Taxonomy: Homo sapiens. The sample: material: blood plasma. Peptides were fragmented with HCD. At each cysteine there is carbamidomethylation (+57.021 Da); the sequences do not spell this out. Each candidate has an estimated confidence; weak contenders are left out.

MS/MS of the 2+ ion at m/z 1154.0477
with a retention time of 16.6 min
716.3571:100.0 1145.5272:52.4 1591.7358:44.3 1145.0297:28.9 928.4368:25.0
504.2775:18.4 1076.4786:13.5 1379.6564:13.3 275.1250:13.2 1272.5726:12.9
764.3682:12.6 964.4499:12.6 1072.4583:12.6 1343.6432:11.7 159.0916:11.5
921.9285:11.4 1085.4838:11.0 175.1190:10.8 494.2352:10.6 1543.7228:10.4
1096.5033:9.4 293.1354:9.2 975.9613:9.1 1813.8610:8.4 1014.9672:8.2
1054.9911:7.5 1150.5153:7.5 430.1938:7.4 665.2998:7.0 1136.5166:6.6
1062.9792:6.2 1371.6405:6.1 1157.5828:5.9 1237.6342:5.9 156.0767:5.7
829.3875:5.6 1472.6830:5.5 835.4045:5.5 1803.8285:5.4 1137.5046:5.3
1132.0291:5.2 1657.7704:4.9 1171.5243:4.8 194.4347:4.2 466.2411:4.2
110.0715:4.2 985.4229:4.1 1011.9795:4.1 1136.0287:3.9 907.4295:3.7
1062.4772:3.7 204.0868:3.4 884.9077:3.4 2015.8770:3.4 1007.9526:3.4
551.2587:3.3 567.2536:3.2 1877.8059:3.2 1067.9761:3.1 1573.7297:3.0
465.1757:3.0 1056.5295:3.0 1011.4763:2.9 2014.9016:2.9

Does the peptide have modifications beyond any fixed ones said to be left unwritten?
Negative.

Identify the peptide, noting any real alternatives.
PTSAHGNVAEGETKPDPDVTER
Certainty: almost certain, 99%
Close rivals: -

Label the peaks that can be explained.
y1 = 175.12 | y4 = 504.28 | y6 = 716.36 | y8 = 928.44 | y9 = 1056.53 | y10 = 1157.58 | y12 = 1343.64 | y13 = 1472.68 | y14 = 1543.72 | y17 = 1813.86 | y17²⁺ = 907.43 | y18²⁺ = 975.96 | y19²⁺ = 1011.48 | y20²⁺ = 1054.99 | b5 = 494.24 | b6 = 551.26 | b7 = 665.30 | b8 = 764.37 | b9 = 835.40 | b10 = 964.45 | b12 = 1150.52 | b14 = 1379.66 | b16 = 1591.74 | b18 = 1803.83 | b16-H2O = 1573.73 | a5 = 466.24 | prec-NH3²⁺ = 1145.53 | imm H = 110.07 | y19²⁺ isotope = 1011.98

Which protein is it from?
Hemopexin (HPX, P02790), residues 28 to 49.